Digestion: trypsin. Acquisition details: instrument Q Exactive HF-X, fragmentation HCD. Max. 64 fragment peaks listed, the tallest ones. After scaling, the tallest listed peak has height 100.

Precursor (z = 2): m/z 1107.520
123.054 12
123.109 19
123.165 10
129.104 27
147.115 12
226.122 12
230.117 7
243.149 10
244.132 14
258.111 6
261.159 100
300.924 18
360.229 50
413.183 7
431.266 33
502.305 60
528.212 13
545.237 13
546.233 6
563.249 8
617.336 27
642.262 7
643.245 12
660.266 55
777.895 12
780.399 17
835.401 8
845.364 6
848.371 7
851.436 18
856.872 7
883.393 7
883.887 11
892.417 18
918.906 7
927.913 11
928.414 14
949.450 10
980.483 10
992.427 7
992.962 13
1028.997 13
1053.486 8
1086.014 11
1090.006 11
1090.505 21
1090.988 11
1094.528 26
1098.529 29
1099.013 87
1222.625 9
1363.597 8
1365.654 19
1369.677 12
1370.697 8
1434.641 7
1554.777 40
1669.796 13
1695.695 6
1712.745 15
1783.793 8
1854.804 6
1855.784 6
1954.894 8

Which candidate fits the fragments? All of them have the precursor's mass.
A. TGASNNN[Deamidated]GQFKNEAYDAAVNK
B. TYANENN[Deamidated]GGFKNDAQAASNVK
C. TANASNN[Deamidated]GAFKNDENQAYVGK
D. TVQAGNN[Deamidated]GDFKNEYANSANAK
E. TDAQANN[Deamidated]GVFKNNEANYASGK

Selected: A, TGASNNN[Deamidated]GQFKNEAYDAAVNK.

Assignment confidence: very high
Assignments: 129.10 = y1-H2O | 147.12 = y1 | 230.12 = b3 | 243.15 = y2-H2O | 244.13 = y2-NH3 | 258.11 = internal-DAA | 261.16 = y2 | 360.23 = y3 | 413.18 = b5-H2O | 431.27 = y4 | 502.31 = y5 | 528.21 = b6-NH3 | 545.24 = b6 | 617.34 = y6 | 642.26 = b7-H2O | 643.25 = b7-NH3 | 660.27 = b7 | 777.90 = y14^2+ | 780.40 = y7 | 835.40 = y15^2+ | 845.36 = b9 | 848.37 = b16-NH3^2+ | 851.44 = y8 | 856.87 = b16^2+ | 883.39 = b17-H2O^2+ | 883.89 = b17-NH3^2+ | 892.42 = y16^2+ | 918.91 = b18-H2O^2+ | 927.91 = b18^2+ | 928.41 = b18^2+ isotope | 949.45 = y17^2+ | 980.48 = y9 | 992.43 = b10 | 992.96 = y18^2+ | 1094.53 = y10 | 1098.53 = precursor-H2O^2+ | 1099.01 = precursor-NH3^2+ | 1222.63 = y11 | 1363.60 = b13 | 1369.68 = y12 | 1434.64 = b14 | 1554.78 = y14 | 1669.80 = y15 | 1695.70 = b16-NH3 | 1712.75 = b16 | 1783.79 = b17 | 1854.80 = b18